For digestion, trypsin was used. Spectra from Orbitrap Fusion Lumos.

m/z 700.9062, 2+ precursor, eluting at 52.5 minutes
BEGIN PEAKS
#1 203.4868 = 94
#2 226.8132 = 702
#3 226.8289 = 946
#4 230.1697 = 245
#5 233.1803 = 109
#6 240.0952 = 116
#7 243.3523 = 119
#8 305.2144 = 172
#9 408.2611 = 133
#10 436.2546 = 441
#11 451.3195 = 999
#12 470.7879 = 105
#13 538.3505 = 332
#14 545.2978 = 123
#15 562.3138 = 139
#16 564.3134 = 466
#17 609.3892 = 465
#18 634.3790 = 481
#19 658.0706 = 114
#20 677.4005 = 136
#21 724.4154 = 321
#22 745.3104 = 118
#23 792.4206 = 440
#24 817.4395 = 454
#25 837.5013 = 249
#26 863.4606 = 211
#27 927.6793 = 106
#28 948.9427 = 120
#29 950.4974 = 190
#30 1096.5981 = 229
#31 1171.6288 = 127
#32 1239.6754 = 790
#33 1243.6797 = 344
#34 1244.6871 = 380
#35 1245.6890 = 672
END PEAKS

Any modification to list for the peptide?
Yes, it carries a TMTpro tag on the N-terminus, deamidation on N4 and a TMTpro tag on K7.

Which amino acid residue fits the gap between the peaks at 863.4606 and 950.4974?
Difference 87.0368, in line with serine (S) (residue mass 87.0320).

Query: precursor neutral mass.
1399.798 Da, which is the difference m/z − 1.00728 multiplied by 2.

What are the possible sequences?
  [+304.2071]-MQIN[+0.9840]ASK[+304.2071] (confidence 99%)

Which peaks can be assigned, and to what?
305.2144  intact tag
408.2611  a1+
436.2546  b1+
451.3195  y1+
538.3505  y2+
564.3134  b2+
609.3892  y3+
677.4005  b3+
724.4154  y4+
792.4206  b4+
837.5013  y5+
863.4606  b5+
950.4974  b6+

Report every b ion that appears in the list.
b1, b2, b3, b4, b5 and b6.

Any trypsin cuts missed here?
No missed cleavages.